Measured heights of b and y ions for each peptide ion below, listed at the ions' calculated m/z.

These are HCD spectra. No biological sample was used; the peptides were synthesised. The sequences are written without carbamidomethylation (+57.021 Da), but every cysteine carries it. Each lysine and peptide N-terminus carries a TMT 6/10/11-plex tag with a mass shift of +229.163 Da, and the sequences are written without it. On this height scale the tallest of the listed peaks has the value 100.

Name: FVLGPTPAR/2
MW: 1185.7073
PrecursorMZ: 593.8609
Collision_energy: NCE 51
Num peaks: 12
175.1190 58 y1
246.1561 3 y2
343.2088 15 y3
377.2386 100 b1
444.2565 2 y4
476.3070 67 b2
541.3093 3 y5
589.3911 24 b3
598.3307 7 y6
646.4125 33 b4
711.4148 4 y7
810.4832 2 y8

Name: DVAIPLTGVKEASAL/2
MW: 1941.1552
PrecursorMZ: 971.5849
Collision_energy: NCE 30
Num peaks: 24
345.1971 17 b1
444.2656 17 b2
515.3027 62 b3
628.3867 100 b4
657.8951 3 y11^2
714.4372 2 y12^2
725.4395 2 b5
726.9631 8 b10^2
791.4844 12 b11^2
827.0030 13 b12^2
838.5236 3 b6
847.5087 6 y6
870.5190 14 b13^2
906.0376 15 b14^2
939.5712 3 b7
946.5771 1 y7
1003.5985 5 y8
1095.6611 1 b9
1104.6462 4 y9
1217.7302 1 y10
1314.7831 42 y11
1427.8671 4 y12
1498.9042 3 y13
1597.9727 2 y14

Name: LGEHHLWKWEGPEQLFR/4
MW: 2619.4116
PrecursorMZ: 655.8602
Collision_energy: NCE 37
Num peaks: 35
175.1190 17 y1
322.1874 3 y2
333.6923 7 b4^2
343.2543 6 b1
395.2163 3 y6^2
400.2757 5 b2
402.2217 53 b5^2
435.2714 3 y3
458.7637 20 b6^2
487.2906 14 b8^3
529.3184 50 b3
549.3171 2 b9^3
551.8034 2 b7^2
563.3300 8 y4
592.3313 10 b10^3
611.3384 5 b11^3
652.3545 18 y13^3
666.3773 100 b4
686.7036 4 b13^3
692.3726 5 y5
698.0408 2 y14^3
729.3898 5 b14^3
730.4324 6 b8^2
759.9169 25 y10^2
789.4254 7 y6
803.4362 5 b5
816.1072 1 b16^3
846.4468 28 y7
852.9566 66 y11^2
887.9933 2 b10^2
909.4987 41 y12^2
916.5040 3 b11^2
975.4894 8 y8
978.0281 5 y13^2
1161.5687 9 y9

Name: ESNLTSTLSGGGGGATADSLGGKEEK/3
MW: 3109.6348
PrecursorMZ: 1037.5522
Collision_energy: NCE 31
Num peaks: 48
359.2128 13 b1
376.2757 21 y1
446.2448 4 b2
496.3130 3 y4^2
505.3183 7 y2
524.8238 7 y5^2
553.3345 16 y6^2
560.2878 7 b3
609.8765 6 y7^2
634.3609 6 y3
653.3926 100 y8^2
673.3718 18 b4
710.9060 10 y9^2
746.4246 9 y10^2
774.4195 18 b5
796.9484 10 y11^2
832.4670 4 y12^2
860.9777 9 y13^2
861.4515 13 b6
889.4885 4 y14^2
917.9992 7 y15^2
946.5099 12 y16^2
962.4992 15 b7
975.0206 19 y17^2
1018.5367 28 y18^2
1048.6403 3 y5
1075.0787 10 y19^2
1075.5833 29 b8
1105.6617 19 y6
1125.6025 9 y20^2
1162.6154 15 b9
1169.1185 19 y21^2
1218.7458 4 y7
1219.6367 22 b10
1239.1478 6 b23^2
1276.1844 4 y23^2
1276.6582 15 b11
1303.6691 4 b24^2
1305.7778 9 y8
1333.2059 3 y24^2
1333.6797 7 b12
1368.1904 12 b25^2
1376.7219 7 y25^2
1390.7012 3 b13
1447.7227 4 b14
1518.7598 4 b15
1592.8895 4 y11
1805.8715 16 b18

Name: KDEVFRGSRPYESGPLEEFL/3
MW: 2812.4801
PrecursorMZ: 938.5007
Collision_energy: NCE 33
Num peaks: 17
132.1019 16 y1
279.1703 53 y2
351.7312 21 b2^2
416.2525 7 b3^2
539.3209 7 b5^2
587.4281 27 b1
617.3714 30 b6^2
645.8821 6 b7^2
702.4550 100 b2
767.4487 35 b9^2
831.4976 31 b3
891.4458 9 y8
962.0281 20 b12^2
992.0021 16 y17^2
1056.5234 35 y18^2
1203.6445 11 b17^2
1580.7592 8 y14

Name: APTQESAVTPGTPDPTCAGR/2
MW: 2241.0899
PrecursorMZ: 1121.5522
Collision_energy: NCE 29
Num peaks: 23
175.1190 3 y1
232.1404 1 y2
301.2073 23 b1
499.3078 2 b3
627.3663 4 b4
661.3086 100 y6
756.4089 8 b5
843.4410 5 b6
873.3883 8 y8
914.4781 10 b7
971.4521 3 y19^2
1013.5465 21 b8
1114.5941 23 b9
1128.5103 27 y11
1229.5579 14 y12
1268.6685 2 b11
1328.6263 7 y13
1369.7161 7 b12
1399.6635 4 y14
1486.6954 6 y15
1581.7958 30 b14
1615.7380 2 y16
1941.8971 8 y19

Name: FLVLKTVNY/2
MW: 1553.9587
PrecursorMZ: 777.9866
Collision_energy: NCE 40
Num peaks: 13
296.1241 6 y2
377.2386 100 b1
490.3227 85 b2
530.3702 54 b5^2
580.8940 49 b6^2
589.3911 94 b3
630.4282 17 b7^2
687.4497 22 b8^2
702.4752 55 b4
853.4981 20 y5
966.5822 23 y6
1065.6505 16 y7
1178.7346 13 y8

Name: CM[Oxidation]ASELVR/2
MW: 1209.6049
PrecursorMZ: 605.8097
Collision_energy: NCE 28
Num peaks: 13
175.1190 100 y1
274.1874 4 y2
387.2714 54 y3
390.2009 19 b1
516.3140 12 y4
537.2363 5 b2
603.3461 6 y5
608.2734 6 b3
695.3054 3 b4
821.4186 4 y7
824.3480 31 b5
937.4321 17 b6
1036.5005 19 b7

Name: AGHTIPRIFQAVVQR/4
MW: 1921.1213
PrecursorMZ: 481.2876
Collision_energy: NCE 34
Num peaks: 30
120.0811 5 imm(F)
175.1190 10 y1
248.1475 22 b3^2
298.6713 25 b4^2
301.2073 2 b1
303.1775 6 y2
355.2133 2 b5^2
358.2288 17 b2
402.2459 24 y3
408.2468 2 b9^3
450.9330 4 b10^3
474.6120 2 b11^3
481.7903 22 b7^2
495.2877 11 b3
501.3144 12 y4
558.8354 1 y9^2
572.3515 11 y5
583.3438 1 b14^3
596.3354 5 b4
607.3618 100 y10^2
611.8665 5 b9^2
663.9039 13 y11^2
675.8958 10 b10^2
700.4100 3 y6
709.4194 2 b5
711.4144 10 b11^2
714.4277 17 y12^2
760.9486 2 b12^2
847.4785 1 y7
960.5625 2 y8

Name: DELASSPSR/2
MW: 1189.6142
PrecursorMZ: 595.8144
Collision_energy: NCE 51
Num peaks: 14
175.1190 64 y1
262.1510 4 y2
345.1971 60 b1
359.2037 15 y3
446.2358 53 y4
474.2397 100 b2
533.2678 5 y5
587.3238 60 b3
604.3049 7 y6
658.3609 38 b4
717.3890 17 y7
745.3929 12 b5
832.4250 2 b6
846.4316 8 y8

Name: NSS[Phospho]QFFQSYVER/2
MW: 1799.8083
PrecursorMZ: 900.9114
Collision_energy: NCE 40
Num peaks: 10
175.1190 100 y1
304.1616 17 y2
344.2131 99 b1
431.2452 25 b2
566.2933 13 y4
653.3253 24 y5
873.3705 9 b5
928.4523 22 y7
1075.5208 17 y8
1203.5793 13 y9

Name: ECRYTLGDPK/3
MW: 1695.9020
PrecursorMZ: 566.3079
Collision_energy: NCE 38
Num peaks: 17
237.1679 8 y2^2
338.1759 8 b3^2
359.2128 6 b1
376.2757 10 y1
419.7076 1 b4^2
470.2314 3 b5^2
473.3285 97 y2
519.2435 2 b2
526.7734 1 b6^2
555.2842 3 b7^2
588.3555 2 y3
612.7977 100 b8^2
645.3769 6 y4
669.8555 6 y9^2
758.4610 1 y5
859.5087 1 y6
1224.5880 4 b8

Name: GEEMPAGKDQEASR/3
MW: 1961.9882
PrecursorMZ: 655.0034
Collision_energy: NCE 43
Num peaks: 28
175.1190 80 y1
262.1510 10 y2
287.1917 13 b1
333.1881 36 y3
416.2343 32 b2
462.2307 8 y4
531.7907 4 y7^2
545.2769 100 b3
560.3014 6 y8^2
590.2892 76 y5
595.8200 4 y9^2
629.8469 5 b8^2
644.3464 35 y10^2
676.3173 72 b4
687.3604 46 b9^2
705.3162 9 y6
709.8666 11 y11^2
751.3897 9 b10^2
773.3701 5 b5
774.3879 6 y12^2
815.9110 14 b11^2
838.9092 4 y13^2
844.4072 9 b6
851.4296 5 b12^2
894.9456 15 b13^2
901.4287 3 b7
1119.5956 5 y8
1287.6854 9 y10

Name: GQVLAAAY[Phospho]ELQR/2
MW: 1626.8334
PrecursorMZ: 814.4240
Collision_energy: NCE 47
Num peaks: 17
175.1190 61 y1
287.1917 50 b1
303.1775 18 y2
415.2502 100 b2
416.2616 29 y3
514.3187 67 b3
545.3042 7 y4
627.4027 54 b4
698.4398 47 b5
769.4769 28 b6
840.5141 17 b7
859.3710 3 y6
930.4081 4 y7
1001.4452 3 y8
1083.5437 3 b8
1114.5293 2 y9
1213.5977 2 y10